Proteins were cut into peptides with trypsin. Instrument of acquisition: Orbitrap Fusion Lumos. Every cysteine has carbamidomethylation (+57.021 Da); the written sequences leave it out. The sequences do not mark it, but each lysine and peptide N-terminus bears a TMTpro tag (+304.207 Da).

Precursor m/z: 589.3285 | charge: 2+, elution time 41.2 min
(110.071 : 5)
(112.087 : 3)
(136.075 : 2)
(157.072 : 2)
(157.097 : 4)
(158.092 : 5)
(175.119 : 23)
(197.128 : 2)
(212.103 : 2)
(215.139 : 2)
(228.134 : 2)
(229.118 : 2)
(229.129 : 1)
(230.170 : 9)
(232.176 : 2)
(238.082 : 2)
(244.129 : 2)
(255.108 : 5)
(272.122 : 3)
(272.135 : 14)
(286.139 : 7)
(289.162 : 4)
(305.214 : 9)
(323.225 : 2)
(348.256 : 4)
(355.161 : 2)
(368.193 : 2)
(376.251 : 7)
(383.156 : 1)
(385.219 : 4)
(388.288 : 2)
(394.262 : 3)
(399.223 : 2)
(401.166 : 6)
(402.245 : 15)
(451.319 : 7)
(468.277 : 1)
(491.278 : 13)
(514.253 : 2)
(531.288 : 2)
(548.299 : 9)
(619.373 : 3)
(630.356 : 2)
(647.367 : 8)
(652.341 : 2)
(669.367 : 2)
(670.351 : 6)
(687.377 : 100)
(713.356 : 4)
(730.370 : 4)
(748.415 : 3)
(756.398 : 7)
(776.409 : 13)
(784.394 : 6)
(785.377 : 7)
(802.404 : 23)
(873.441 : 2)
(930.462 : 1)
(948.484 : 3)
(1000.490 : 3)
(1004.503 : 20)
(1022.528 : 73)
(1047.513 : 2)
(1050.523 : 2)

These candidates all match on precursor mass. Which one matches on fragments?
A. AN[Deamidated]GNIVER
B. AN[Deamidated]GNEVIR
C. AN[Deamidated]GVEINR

C, sequence AN[Deamidated]GVEINR. How many b and y ions does each candidate match? 7 for A, 7 for B and 12 for C.

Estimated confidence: 0.99
Explained peaks: 175.119 is y1, 289.162 is y2, 402.245 is y3, 531.288 is y4, 630.356 is y5, 687.377 is y6, 802.404 is y7, 376.251 is b1, 491.278 is b2, 548.299 is b3, 647.367 is b4, 776.409 is b5, 158.092 is y1-NH3, 272.135 is y2-NH3, 385.219 is y3-NH3, 669.367 is y6-H2O, 670.351 is y6-NH3, 784.394 is y7-H2O, 785.377 is y7-NH3, 348.256 is a1, 619.373 is a4, 748.415 is a5, 157.097 is internal GV, 228.134 is internal IN, 229.118 is internal VE, 272.122 is internal N[Deamidated]GV, 286.139 is internal GVE, 399.223 is internal GVEI, 401.166 is internal N[Deamidated]GVE, 112.087 is imm R-NH3, 305.214 is whole tag